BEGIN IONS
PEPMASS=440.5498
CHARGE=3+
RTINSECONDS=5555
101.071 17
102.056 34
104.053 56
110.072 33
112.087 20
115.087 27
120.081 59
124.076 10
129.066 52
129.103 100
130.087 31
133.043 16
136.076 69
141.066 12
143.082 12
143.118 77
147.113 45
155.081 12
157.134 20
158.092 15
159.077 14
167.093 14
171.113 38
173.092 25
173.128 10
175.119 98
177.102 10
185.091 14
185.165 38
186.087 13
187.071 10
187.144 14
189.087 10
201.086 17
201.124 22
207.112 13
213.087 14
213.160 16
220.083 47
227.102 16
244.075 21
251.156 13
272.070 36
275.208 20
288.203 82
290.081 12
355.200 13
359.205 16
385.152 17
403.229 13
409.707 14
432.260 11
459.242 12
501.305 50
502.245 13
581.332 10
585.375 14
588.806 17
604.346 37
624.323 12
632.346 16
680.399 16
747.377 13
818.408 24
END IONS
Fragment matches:
147.113	y1 +K
275.208	y2 +K
501.305	y4 +PE
251.156	y4(2+)
632.346	y5 +M
747.377	y6 +D
818.408	y7 +A
409.707	y7(2+)
459.242	y8(2+) +V
290.081	b2 +EC(+57.02)
129.103	y1-18
130.087	y1-17
272.070	b2-18
385.152	b3-18
102.056	a1
355.200	internal PEK
104.053	imm(M)
133.043	imm(C(cam))
Assignment: EC(+57.02)IVADMPEKK
Confidence: 0.99
Modifications: carbamidomethylation on C2 | Theoretical neutral mass: 1318.6261 Da | Bond coverage: 8 of 10 | Peptide ends: one end was not made by the enzyme

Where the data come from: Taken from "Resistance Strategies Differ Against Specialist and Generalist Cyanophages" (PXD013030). Sample details: organism: Synechococcus; treatment: cyanophage infection. Digestion enzyme: trypsin. Spectra were acquired by HCD fragmentation; the instrument was Q Exactive.